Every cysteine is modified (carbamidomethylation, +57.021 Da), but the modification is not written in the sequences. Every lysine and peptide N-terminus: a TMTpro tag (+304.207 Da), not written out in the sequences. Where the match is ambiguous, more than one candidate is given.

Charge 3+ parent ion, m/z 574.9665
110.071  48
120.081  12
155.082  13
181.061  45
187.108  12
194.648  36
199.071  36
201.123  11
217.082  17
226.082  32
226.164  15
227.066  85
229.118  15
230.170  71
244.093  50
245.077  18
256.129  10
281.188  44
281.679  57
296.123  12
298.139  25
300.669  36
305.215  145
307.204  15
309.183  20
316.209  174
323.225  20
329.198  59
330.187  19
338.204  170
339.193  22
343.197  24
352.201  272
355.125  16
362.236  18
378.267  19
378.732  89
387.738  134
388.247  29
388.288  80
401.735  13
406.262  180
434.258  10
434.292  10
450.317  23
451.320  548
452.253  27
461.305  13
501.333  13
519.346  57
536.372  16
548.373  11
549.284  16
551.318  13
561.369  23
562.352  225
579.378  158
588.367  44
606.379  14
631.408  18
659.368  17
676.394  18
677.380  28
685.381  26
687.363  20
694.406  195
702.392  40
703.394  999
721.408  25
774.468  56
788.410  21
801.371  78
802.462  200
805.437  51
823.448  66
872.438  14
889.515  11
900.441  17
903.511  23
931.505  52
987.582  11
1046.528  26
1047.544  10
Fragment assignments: 451.320 = y(1)+ +K | 226.164 = y(1)++ | 579.378 = y(2)+ +Q | 694.406 = y(3)+ +D | 823.448 = y(4)+ +E | 406.262 = b(1)+ +T | 519.346 = b(2)+ +L | 801.371 = b(4)+ +S[Phospho]D | 900.441 = b(5)+ +V | 434.292 = y(1)-NH3+ | 561.369 = y(2)-H2O+ | 562.352 = y(2)-NH3+ | 281.679 = y(2)-NH3++ | 676.394 = y(3)-H2O+ | 677.380 = y(3)-NH3+ | 339.193 = y(3)-NH3++ | 805.437 = y(4)-H2O+ | 501.333 = b(2)-H2O+ | 588.367 = b(3)-H3PO4+ | 703.394 = b(4)-H3PO4+ | 802.462 = b(5)-H3PO4+ | 931.505 = b(6)-H3PO4+ | 1046.528 = b(7)-H3PO4+ | 378.267 = a(1)+ | 201.123 = internal-VE-CO | 217.082 = internal-ED-CO | 227.066 = internal-ED-H2O | 229.118 = internal-VE | 244.093 = internal-DQ | 245.077 = internal-ED | 305.215 = intact tag
Top hit: TLS[Phospho]DVEDQK
Reliability: confident, 99%
Bond coverage: 7 of 8
Observed mass: 1721.878 Da

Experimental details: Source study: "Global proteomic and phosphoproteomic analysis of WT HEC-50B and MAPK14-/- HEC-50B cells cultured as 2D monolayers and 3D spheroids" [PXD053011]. The sample comes from Homo sapiens. Recorded for this sample: strain: HEC-50B; material: cells; time: 12 days culture; extract: phosphopeptides (Fe-NTA enrichment); mixed conditions: wild type and MAPK14 knockout, 2D monolayer and 3D spheroid; fraction: 2. The protease used was trypsin. MS instrument: Orbitrap Exploris 480 | fragmentation: HCD.